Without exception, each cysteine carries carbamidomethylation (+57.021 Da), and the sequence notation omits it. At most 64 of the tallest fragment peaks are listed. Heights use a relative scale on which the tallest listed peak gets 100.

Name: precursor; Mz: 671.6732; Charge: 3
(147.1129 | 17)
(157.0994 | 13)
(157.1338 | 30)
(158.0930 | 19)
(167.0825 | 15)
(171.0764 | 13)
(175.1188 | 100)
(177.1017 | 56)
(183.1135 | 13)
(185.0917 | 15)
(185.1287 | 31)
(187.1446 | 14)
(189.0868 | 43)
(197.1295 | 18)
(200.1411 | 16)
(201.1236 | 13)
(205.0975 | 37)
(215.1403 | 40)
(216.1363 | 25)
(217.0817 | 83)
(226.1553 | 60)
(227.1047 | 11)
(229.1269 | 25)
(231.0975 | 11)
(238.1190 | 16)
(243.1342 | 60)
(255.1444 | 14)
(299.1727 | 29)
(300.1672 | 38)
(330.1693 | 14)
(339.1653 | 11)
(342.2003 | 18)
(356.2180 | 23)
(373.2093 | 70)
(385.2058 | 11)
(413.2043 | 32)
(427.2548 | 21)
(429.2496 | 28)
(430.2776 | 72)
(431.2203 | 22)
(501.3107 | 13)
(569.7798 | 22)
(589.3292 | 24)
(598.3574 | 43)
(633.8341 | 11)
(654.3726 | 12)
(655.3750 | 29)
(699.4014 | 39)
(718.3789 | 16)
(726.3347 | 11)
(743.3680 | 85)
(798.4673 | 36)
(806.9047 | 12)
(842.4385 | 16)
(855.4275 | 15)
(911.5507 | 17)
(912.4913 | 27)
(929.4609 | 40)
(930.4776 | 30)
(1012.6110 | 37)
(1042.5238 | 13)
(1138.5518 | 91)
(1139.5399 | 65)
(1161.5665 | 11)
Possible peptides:
* GFVPSATSKPEGHESLVDR: 90%
Mods: none | Molecular formula: C87H137N25O30 | Theoretical neutral mass: 2011.9963 Da | Mass error: +0.7 ppm | Matched intensity: 22% | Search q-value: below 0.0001 | Source protein: Valine--tRNA ligase (Vars1, Q9Z1Q9) | Protein positions: 966-984 | Species: Mus musculus | Precursor neutral mass: 2011.998 Da | Order not fixed by the main ion series: G1-F2, V3-P4, S5-S8, P10-G12, S15-D18
Annotation: 158.09 [y1-17], 175.12 [y1], 177.10 [a2], 205.10 [b2], 330.17 [internal ESL], 569.78 [y10^2], 589.33 [y5], 633.83 [y11^2], 718.38 [y6], 806.90 [y15^2], 855.43 [y7], 1138.55 [y10]

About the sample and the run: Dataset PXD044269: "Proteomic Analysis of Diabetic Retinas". The sample was taken from Mus musculus. Digest: trypsin. Instrument: LTQ Orbitrap Velos; fragmentation: HCD.